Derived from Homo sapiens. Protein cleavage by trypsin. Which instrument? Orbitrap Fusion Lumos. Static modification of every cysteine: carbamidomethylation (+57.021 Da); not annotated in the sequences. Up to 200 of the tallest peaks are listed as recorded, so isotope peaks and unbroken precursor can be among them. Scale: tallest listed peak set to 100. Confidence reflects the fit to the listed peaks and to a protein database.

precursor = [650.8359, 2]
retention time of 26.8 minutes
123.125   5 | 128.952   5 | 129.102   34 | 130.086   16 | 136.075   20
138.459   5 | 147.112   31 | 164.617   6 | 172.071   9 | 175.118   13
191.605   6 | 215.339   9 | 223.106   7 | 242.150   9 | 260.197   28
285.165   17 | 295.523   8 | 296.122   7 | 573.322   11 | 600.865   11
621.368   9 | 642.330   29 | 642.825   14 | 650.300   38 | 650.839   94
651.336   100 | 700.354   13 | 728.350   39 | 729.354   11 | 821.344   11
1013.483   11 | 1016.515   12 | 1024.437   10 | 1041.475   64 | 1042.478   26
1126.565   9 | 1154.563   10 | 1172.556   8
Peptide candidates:
1. QRPSGAMPSEIK | 0.90
Mass error: -2.5 ppm; Explained intensity: 74%; Protein match: Noggin (NOG, Q13253); Position in protein: 110-121; Organism: Homo sapiens
Fragment assignments: 129.102: y(1)-H2O, 130.086: y(1)-NH3, 147.112: y(1), 260.197: y(2), 285.165: b(2), 573.322: y(5), 642.330: prec-NH3^2+, 650.839: prec^2+, 651.336: prec^2+ 13C, 700.354: a(7), 728.350: b(7), 729.354: b(7) 13C, 1013.483: a(10), 1016.515: y(10), 1024.437: b(10)-NH3, 1041.475: b(10), 1042.478: b(10) 13C, 1126.565: a(11), 1154.563: b(11)